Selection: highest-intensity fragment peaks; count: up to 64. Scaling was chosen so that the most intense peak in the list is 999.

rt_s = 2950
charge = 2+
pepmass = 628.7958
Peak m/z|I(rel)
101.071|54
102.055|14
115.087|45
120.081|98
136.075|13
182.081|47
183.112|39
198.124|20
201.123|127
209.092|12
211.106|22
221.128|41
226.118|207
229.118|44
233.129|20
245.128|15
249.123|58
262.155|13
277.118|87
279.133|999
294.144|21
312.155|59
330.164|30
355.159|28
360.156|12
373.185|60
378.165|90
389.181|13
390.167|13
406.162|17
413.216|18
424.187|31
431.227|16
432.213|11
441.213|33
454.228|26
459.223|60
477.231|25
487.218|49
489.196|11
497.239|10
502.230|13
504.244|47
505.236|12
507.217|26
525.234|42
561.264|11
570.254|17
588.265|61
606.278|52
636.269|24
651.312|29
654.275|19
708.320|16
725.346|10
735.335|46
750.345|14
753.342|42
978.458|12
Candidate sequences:
#1 EVTFEFPQPY: 99%
Modifications: none; Chemical formula: C61H81N11O18; Precursor error: +0.7 ppm; Share of listed intensity explained: 85%; Neutral mass: 1255.577 Da
Peak annotations:
imm. Q	101.071
a1	102.055
imm. F	120.081
imm. Y	136.075
y1	182.081
internal PQ-CO	198.124
a2	201.123
b2-H2O	211.106
internal TF-CO	221.128
internal PQ	226.118
b2	229.118
internal FP	245.128
internal TF	249.123
internal FE	277.118
y2	279.133
b3-H2O	312.155
b3	330.164
internal TFE-H2O	360.156
internal FPQ	373.185
internal TFE	378.165
y3-H2O	389.181
y3-NH3	390.167
internal FEF	424.187
b4-H2O	459.223
b4	477.231
y4-NH3	487.218
internal EFPQ	502.230
y4	504.244
internal TFEF	525.234
b5-H2O	588.265
b5	606.278
y5	651.312
a6	725.346
b6-H2O	735.335
b6	753.342
b8	978.458

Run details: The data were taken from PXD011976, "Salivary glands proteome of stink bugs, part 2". Organism of origin: Nezara viridula. Salivary gland proteomes of two phytophagous stink bugs, the invasive brown marmorated stink bug and the native southern green stink bug, were characterised by LC-MS/MS to compare salivary protein functions relevant to plant-insect interactions. This part of the dataset holds the southern green stink bug sample. The sample: material: salivary glands; sex and stage: mature female; extract: soluble protein extract, trypsin digest. enzyme=trypsin. Instrument: Q Exactive Plus.